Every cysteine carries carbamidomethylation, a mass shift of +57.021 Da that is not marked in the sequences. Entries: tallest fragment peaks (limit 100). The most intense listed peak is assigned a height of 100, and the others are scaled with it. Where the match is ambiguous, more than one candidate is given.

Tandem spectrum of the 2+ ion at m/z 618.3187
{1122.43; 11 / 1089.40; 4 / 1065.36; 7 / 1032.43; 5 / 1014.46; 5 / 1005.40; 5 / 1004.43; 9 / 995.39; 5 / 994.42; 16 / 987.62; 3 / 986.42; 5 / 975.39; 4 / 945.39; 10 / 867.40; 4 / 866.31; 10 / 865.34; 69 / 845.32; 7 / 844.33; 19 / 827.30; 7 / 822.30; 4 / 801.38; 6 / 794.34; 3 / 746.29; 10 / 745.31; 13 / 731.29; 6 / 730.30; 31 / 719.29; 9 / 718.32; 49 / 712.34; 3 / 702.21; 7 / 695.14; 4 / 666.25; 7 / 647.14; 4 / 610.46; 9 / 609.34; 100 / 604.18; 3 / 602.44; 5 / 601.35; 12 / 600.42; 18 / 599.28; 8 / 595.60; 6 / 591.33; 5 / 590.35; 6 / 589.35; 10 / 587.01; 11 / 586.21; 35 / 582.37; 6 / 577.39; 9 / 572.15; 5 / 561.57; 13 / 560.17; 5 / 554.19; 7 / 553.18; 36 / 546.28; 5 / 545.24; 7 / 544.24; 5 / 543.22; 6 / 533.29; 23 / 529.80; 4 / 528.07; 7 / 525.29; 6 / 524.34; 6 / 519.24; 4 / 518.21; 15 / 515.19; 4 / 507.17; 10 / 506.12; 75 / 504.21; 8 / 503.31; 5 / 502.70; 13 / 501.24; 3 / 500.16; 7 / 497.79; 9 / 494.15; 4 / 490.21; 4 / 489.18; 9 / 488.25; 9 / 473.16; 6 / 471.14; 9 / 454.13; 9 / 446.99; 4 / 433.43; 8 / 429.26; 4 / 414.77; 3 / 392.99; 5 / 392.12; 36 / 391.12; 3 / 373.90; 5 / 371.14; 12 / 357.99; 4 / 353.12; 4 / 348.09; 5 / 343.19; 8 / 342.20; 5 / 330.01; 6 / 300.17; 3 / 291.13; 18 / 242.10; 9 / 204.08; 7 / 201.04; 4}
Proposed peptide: LGAEM[+15.9949]VINTSGK
Confidence: firm
Monoisotopic mass: 1234.6227 Da
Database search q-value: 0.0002
Neutral mass: 1234.623 Da
Peak labels: 204.08 [y2]; 242.10 [b3]; 291.13 [y3]; 343.19 [a4]; 353.12 [b4-H2O]; 371.14 [b4]; 392.12 [y4]; 392.99 [y4 iso1]; 488.25 [y5-H2O]; 489.18 [y5-NH3]; 497.79 [y9++]; 500.16 [b5-H2O]; 506.12 [y5]; 507.17 [y5 iso1]; 518.21 [b5]; 519.24 [b5 iso1]; 533.29 [y10++]; 599.28 [b6-H2O]; 609.34 [prec-H2O++]; 712.34 [b7-H2O]; 718.32 [y7]; 719.29 [y7 iso1]; 730.30 [b7]; 731.29 [b7 iso1]; 827.30 [b8-NH3]; 844.33 [b8]; 845.32 [b8 iso1]; 865.34 [y8]; 866.31 [y8 iso1]; 945.39 [b9]; 994.42 [y9]; 995.39 [y9 iso1]; 1004.43 [a10]; 1014.46 [b10-H2O]; 1032.43 [b10]; 1065.36 [y10]; 1089.40 [b11]; 1122.43 [y11]

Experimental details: Sample conditions: run type: standard; material: synthetic tryptic peptide pool. Spectra were acquired by CID fragmentation; the instrument was Orbitrap Fusion ETD. Fragment tolerance: 0.5 m/z. Sample: chemically synthesised peptides.